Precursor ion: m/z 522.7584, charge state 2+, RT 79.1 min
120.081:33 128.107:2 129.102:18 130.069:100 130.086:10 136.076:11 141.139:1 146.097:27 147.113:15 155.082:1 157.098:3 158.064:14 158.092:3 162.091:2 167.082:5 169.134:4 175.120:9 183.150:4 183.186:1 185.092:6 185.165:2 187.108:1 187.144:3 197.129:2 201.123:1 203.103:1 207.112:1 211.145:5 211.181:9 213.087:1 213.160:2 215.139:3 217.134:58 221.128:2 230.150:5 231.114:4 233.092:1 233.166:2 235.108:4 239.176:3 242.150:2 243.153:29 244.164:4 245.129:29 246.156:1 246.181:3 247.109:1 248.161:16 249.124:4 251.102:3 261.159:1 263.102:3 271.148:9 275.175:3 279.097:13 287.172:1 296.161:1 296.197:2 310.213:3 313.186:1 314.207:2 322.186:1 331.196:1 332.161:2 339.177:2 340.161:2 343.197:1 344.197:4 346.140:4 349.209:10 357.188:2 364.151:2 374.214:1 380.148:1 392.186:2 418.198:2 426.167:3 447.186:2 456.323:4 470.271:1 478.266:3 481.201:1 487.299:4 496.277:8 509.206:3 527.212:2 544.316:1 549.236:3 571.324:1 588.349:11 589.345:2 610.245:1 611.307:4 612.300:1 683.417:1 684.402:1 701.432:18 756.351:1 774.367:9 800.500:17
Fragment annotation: y_1 (147.113) | y_2 (248.161) | y_3 (349.209) | y_4 (496.277) | y_5 (611.307) | y_6 (774.367) | b_1 (158.064) | b_2 (271.148) | b_4 (549.236) | y_1-H2O (129.102) | y_1-NH3 (130.086) | y_2-H2O (230.150) | y_3-H2O (331.196) | y_4-H2O (478.266) | y_6-H2O (756.351) | a_1 (130.069) | a_2 (243.153) | internal TT-H2O (185.092) | internal TT (203.103) | internal FT-CO (221.128) | internal FT-H2O (231.114) | internal DF-CO (235.108) | internal FT (249.124) | internal YD-CO (251.102) | internal DF (263.102) | internal YD (279.097) | internal DFT-H2O (346.140) | internal DFT (364.151) | internal YDF (426.167) | internal YDFT (527.212) | imm(F) (120.081) | imm(Y) (136.076)
Assignment: (+26)-MIYDFTTK
Estimated probability: 90%
Modifications: an acetaldehyde adduct on the N-terminus
Calculated mass: 1043.4998 Da
Precursor mass error: +2.4 ppm
Explained intensity: 54%
Bond coverage: 7 of 7
Protein match: cysteine-S-conjugate beta-lyase (TDE_1669, Q73M41)
Residues: 1-8
Protein's organism: Treponema denticola
Order not shown by the fragments: none

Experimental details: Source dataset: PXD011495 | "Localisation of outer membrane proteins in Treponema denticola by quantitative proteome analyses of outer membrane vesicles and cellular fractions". Origin (species): Treponema denticola ATCC 35405. Sample conditions: strain: ATCC 35405. The peptides come from proteins digested with trypsin. The fragmentation method was HCD, and the measurements were made on Q Exactive.